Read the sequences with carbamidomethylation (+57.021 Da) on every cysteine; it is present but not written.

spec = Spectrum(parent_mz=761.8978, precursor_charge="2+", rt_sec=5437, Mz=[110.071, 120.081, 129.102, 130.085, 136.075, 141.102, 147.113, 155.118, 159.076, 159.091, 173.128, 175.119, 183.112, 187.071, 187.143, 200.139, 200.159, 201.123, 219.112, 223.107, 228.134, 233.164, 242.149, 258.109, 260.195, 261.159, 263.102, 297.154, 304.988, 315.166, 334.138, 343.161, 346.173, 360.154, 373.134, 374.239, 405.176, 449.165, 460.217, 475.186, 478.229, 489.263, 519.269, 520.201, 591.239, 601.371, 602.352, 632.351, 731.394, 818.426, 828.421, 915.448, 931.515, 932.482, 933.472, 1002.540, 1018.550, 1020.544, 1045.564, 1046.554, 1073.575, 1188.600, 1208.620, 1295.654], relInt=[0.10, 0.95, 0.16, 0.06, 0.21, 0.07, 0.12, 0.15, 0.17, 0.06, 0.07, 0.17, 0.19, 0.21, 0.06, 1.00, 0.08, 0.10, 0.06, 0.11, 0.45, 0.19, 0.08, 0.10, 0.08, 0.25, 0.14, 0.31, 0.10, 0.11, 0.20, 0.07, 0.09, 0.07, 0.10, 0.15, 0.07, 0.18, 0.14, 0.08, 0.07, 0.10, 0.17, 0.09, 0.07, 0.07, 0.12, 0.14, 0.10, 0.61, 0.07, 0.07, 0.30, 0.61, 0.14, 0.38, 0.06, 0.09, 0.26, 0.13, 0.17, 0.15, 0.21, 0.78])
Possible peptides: {"NISYINWLNMVR": "99%"}
Modifications: none
Elemental formula: C69H107N19O18S
Theoretical neutral mass: 1521.7762 Da
Error: +3.2 ppm
Explained intensity: 48%
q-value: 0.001
Identified fragments: imm Y at 136.075, imm W at 159.091, internal IS-CO at 173.128, y1 at 175.119, internal IS-H2O at 183.112, a2 at 200.139, internal IS at 201.123, b2 at 228.134, b3-H2O at 297.154, b3 at 315.166, b4-H2O at 460.217, b4 at 478.229, y4 at 519.269, y5 at 632.351, y6 at 818.426, y7-NH3 at 915.448, y7 at 932.482, y8 at 1045.564, y9 at 1208.620, y10 at 1295.654

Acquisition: Protease: trypsin. Fragment spectra were generated by HCD and measured on Q Exactive HF-X.